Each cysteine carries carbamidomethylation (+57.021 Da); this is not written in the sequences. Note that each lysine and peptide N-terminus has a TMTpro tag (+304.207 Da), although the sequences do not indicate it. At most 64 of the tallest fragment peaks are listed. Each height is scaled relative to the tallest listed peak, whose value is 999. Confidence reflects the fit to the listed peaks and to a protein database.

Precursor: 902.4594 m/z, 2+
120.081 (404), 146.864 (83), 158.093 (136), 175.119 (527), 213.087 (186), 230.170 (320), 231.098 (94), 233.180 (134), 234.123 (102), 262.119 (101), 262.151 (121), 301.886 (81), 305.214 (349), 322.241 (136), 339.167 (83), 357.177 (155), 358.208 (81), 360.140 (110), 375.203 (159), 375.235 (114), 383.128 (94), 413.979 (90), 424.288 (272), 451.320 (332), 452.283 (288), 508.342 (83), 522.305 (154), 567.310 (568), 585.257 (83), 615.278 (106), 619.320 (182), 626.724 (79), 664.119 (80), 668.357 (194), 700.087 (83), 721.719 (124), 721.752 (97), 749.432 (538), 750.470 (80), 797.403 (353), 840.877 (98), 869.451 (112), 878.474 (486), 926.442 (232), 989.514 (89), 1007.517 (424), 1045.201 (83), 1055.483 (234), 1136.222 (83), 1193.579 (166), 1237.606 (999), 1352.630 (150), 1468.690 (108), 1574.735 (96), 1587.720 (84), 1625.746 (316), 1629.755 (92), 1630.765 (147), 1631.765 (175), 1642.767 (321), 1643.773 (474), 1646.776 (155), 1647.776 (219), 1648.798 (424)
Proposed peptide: FDTEEELNFLSR [high, 99%]
Chemical formula: C74[13C]7H123N17[15N]2O27; Calculated monoisotopic mass: 1802.9011 Da; Bond coverage: 10 of 11; Stretches of unproven order: L7-N8
Ion assignments:
y10 1237.61
b2 567.31
y6 749.43
y1 175.12
y7 878.47
y8 1007.52
imm. F 120.08
b4 797.40
whole tag 305.21
b1 452.28
a1 424.29
b6 1055.48
b5 926.44
b3 668.36
TE-H2O internal 213.09
y5-NH3 619.32
LNF internal 375.20
ELN internal 357.18
y4 522.31
y11 1352.63
y1-NH3 158.09
y2 262.15
y3 375.24
TEE internal 360.14
NF-CO internal 234.12
NF internal 262.12
TE internal 231.10
y8-H2O 989.51
ELN-H2O internal 339.17
y3-NH3 358.21

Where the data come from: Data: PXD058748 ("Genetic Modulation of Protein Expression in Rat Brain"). The origin of the sample is Rattus norvegicus. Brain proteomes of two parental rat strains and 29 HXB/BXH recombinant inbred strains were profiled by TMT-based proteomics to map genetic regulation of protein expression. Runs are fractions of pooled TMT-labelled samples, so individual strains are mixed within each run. Conditions of this sample: material: whole brain. Proteins were cut into peptides with trypsin. Fragmentation: HCD; instrument: Orbitrap Fusion.